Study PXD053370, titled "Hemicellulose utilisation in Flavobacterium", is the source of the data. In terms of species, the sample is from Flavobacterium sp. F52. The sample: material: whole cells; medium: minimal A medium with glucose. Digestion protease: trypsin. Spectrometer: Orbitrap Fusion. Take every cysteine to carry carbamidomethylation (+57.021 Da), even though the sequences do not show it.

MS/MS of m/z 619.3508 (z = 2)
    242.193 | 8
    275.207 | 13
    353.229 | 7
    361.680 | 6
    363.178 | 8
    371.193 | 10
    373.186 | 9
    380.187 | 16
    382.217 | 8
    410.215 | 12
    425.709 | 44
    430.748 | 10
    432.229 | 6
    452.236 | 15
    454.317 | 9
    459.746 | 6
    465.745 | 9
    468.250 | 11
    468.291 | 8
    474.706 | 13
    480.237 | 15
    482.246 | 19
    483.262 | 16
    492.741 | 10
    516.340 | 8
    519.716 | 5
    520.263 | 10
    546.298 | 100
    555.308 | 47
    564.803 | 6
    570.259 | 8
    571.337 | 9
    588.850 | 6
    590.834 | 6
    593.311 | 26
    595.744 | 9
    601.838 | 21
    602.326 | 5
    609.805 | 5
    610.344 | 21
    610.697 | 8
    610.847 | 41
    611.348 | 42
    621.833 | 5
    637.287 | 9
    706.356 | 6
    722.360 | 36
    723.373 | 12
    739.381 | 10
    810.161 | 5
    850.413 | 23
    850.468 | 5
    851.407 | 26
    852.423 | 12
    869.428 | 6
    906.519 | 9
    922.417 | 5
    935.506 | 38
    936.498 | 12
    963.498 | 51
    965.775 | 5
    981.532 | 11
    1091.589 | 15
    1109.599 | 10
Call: GREHIEQLKK
Match confidence: 0.98
Other contenders: none in contention
Formula: C53H92N18O16 | Intensity explained: 50% | Backbone bonds with an ion: 7 of 9 | Measured neutral mass: 1236.687 Da
Explained peaks: 275.21 -> y2, 516.34 -> y4, 590.83 -> y9++, 480.24 -> b4, 593.31 -> b5, 722.36 -> b6, 361.68 -> b6++, 850.41 -> b7, 425.71 -> b7++, 963.50 -> b8, 482.25 -> b8++, 1091.59 -> b9, 546.30 -> b9++, 452.24 -> a4, 610.34 -> precursor-H2O++, 610.85 -> precursor-NH3++, 380.19 -> int. EHI, 611.35 -> precursor-NH3++ 13C